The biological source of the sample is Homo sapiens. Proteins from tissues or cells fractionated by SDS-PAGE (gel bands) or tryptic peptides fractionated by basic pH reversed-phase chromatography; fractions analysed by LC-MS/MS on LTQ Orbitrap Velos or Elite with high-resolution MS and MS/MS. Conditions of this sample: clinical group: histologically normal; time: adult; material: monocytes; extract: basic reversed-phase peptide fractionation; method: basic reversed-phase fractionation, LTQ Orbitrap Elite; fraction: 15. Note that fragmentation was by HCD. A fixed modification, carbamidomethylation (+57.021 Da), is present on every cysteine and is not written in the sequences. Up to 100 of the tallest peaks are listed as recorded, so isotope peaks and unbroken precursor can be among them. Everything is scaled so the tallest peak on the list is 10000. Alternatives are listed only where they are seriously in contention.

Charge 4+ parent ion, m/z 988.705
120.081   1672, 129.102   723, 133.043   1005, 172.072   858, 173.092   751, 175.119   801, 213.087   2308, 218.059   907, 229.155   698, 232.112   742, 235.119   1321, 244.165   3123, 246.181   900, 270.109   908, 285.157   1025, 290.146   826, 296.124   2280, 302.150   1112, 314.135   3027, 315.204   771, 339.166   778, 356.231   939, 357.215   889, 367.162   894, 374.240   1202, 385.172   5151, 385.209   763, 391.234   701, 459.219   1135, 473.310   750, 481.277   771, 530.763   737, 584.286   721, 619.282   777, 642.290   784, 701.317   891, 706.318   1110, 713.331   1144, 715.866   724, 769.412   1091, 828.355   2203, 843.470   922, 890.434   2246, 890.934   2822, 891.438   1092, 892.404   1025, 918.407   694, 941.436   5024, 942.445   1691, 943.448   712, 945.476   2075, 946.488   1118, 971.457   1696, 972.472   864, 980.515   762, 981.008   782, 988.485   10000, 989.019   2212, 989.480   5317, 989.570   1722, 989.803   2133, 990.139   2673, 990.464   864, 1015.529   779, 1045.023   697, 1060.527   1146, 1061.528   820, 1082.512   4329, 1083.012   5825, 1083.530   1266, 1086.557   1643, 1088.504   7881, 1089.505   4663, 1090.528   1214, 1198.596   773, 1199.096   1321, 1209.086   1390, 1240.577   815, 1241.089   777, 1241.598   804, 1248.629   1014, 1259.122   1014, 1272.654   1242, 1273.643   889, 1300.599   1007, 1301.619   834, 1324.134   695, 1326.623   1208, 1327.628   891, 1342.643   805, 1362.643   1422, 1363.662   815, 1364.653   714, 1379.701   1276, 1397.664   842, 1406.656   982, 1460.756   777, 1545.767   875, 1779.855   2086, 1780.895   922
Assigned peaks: 246.18: y2+, 374.24: y3+, 473.31: y4+, 843.47: y7+, 1015.53: y9+, 1086.56: y10+, 1272.65: y11+, 1545.77: y13+, 1779.86: y15+, 890.43: y15++, 1082.51: y19++, 1240.58: y22++, 1326.62: y24++, 584.29: b5+, 713.33: b6+, 828.36: b7+, 941.44: b8+, 1088.50: b9+, 1300.60: b11+, 701.32: b12++, 229.16: y2-NH3+, 356.23: y3-H2O+, 357.22: y3-NH3+, 296.12: int(PDT-H2O), 314.14: int(PDT), 385.17: int(PDTA), 619.28: int(PATDPH), 120.08: F immonium, 133.04: C(cam) immonium, 890.93: y15++ isotope, 891.44: y15++ 2nd isotope, 942.45: b8+ isotope, 943.45: b8+ 2nd isotope, 1083.01: y19++ isotope, 1089.51: b9+ isotope, 1241.09: y22++ isotope, 1241.60: y22++ 2nd isotope
Putative peptide: AVEFHEDLFPDTAGCVPATDPHSWWAGDNQQVQKV
Match confidence: confident, 99%
Also possible: n/a
PTMs: only the fixed ones | Calculated mass: 3950.7959 Da | Cleavages seen: 18 of 34 | Species: Homo sapiens | Order taken from the database: A1-H5, P10-D11, G14-V16, P17-D20, P21-H22, S23-W24, G27-D28, N29-Q31, K34-V35